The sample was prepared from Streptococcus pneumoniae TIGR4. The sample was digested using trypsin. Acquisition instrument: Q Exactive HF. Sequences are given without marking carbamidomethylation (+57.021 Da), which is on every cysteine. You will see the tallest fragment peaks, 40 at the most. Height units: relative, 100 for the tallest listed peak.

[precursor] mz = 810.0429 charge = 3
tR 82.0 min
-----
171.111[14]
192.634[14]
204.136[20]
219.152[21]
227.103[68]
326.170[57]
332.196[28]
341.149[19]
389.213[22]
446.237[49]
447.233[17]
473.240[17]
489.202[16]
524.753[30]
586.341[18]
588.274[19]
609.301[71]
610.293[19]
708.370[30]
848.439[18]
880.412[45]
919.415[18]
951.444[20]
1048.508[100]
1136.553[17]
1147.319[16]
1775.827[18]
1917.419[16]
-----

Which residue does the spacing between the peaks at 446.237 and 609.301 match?
Measured gap 163.064 versus residue mass 163.063: a match to tyrosine (Y).

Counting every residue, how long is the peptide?
Length: 23 residues.

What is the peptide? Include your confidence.
FDPEVFLAVDCSPAGDVYGGQGK
Confidence: 99%

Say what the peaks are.
171.111 is int(AV), 204.136 is y2, 227.103 is int(PE), 326.170 is int(PEV), 332.196 is y3, 341.149 is int(PAGD), 389.213 is y4, 446.237 is y5, 473.240 is int(PEVF), 489.202 is b4, 524.753 is y11 2+, 588.274 is b5, 609.301 is y6, 708.370 is y7, 880.412 is y9, 951.444 is y10, 1048.508 is y11

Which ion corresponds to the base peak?
Peak m/z 1048.508 -> y11: the last 11 residues (PAGDVYGGQGK), charge 1+.

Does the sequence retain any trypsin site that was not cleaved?
No missed sites.